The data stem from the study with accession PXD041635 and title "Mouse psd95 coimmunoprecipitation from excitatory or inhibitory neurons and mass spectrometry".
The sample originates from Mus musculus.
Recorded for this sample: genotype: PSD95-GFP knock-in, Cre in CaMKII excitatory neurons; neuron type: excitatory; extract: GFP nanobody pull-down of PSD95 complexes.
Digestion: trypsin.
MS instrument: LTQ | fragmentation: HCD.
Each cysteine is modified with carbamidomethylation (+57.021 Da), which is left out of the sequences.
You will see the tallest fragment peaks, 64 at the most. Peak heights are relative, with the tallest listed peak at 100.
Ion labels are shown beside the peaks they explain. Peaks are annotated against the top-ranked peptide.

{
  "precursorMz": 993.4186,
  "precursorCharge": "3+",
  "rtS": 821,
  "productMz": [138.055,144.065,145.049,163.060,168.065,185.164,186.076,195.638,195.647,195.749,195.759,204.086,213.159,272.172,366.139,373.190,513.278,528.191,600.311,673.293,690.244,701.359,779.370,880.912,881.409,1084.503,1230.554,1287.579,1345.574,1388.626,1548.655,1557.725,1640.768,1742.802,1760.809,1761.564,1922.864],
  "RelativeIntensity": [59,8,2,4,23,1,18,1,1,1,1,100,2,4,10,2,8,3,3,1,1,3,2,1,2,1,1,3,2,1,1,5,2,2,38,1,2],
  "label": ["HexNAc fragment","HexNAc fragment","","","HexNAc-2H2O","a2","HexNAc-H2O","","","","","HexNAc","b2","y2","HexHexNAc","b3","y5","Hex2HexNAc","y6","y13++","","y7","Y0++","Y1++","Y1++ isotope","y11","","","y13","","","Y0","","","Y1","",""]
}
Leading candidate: VICTGPN[+1419.5022]DTSPGSPR selected as M+1
How sure: 90%
Modifications: an N-glycan of composition HexNAc3Hex5 on N7
Molecular formula: C117H193N23O64S
Bond coverage: 7 of 14
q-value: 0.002
Protein: Glutamate receptor ionotropic, NMDA 1 (Grin1, P35438)
Taxon: Mus musculus
Order not fixed by the main ion series: V1-I2, G5-D8, P11-S13, P14-R15